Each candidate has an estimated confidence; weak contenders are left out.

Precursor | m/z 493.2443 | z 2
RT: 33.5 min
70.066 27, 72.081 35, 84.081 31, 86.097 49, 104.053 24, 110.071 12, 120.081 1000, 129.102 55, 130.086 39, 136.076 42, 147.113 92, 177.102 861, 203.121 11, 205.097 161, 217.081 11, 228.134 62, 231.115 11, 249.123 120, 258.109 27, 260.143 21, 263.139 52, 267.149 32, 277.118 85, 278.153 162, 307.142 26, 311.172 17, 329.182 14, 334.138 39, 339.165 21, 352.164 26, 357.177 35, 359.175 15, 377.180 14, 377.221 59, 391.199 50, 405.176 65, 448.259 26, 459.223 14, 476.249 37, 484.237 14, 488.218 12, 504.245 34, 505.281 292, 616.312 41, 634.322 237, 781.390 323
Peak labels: {"120.081": "F immonium", "177.102": "a2", "781.390": "y7", "505.281": "y5", "634.322": "y6", "278.153": "y2", "205.097": "b2", "249.123": "internal-FE-CO", "147.113": "y1", "277.118": "internal-FE", "405.176": "internal-FEGA", "228.134": "internal-GAV", "377.221": "y3", "129.102": "y1-H2O", "391.199": "y7++", "616.312": "y6-H2O", "130.086": "y1-NH3", "334.138": "internal-FEG", "72.081": "V immonium", "357.177": "internal-EGAV", "84.081": "K-NH3 immonium", "258.109": "internal-EGA", "352.164": "b3", "448.259": "y4", "104.053": "M immonium", "260.143": "y2-H2O", "359.175": "internal-GAVM", "484.237": "precursor-H2O++", "203.121": "internal-VM-CO", "231.115": "internal-VM"}
Proposed sequence: GFFEGAVMK (99%)
Error: +0.2 ppm; Backbone bonds with an ion: 7 of 8; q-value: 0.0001; Protein match: Coatomer subunit alpha (NEZAVI_LOCUS3146, A0A9P0H3A2); Residues: 815-823; Order not shown by the fragments: G1-F2

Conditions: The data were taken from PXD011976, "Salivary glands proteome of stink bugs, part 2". Derived from Nezara viridula. Salivary glands from four mature females dissected, crushed and sonicated in extraction buffer; reduced, alkylated, cleaned up with a 2D Clean-Up Kit, digested in solution with trypsin; LC-MS/MS on Q Exactive Plus, positive ion mode. Experimental condition: material: salivary glands; sex and stage: mature female; extract: soluble protein extract, trypsin digest. Cleavage enzyme: trypsin. Spectrometer: Q Exactive Plus.